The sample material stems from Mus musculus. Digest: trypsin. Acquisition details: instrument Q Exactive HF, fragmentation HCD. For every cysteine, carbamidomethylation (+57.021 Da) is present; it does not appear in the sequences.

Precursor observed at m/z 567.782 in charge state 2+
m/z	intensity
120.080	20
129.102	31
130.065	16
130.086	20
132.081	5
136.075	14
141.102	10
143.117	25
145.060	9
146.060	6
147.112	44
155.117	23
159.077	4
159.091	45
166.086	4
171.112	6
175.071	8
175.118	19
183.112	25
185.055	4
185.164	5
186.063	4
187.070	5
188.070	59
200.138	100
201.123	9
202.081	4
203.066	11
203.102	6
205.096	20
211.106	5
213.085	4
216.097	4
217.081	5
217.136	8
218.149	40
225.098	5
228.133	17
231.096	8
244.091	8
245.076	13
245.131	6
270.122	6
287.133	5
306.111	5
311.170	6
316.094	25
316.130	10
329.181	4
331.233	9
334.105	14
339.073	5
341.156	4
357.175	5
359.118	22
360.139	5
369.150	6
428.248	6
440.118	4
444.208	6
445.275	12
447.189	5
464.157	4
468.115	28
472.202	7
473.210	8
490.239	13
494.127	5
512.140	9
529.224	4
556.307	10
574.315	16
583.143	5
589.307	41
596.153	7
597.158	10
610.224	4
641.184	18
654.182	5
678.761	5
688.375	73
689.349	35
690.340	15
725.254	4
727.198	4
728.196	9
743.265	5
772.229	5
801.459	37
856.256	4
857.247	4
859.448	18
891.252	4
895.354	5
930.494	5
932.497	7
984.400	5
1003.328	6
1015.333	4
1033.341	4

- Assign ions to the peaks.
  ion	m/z
y1	175.118
y3	490.239
y4	589.307
y5	688.375
y6	801.459
y7	932.497
b2	203.066
b3	334.105
b4	447.189
y2-NH3	287.133
y3-NH3	473.210
b2-H2O	185.055
b3-H2O	316.094
a2	175.071
a3	306.111
W immonium	159.091

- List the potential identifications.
    DSMIVVWER [secure, 99%]

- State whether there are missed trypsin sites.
  Zero.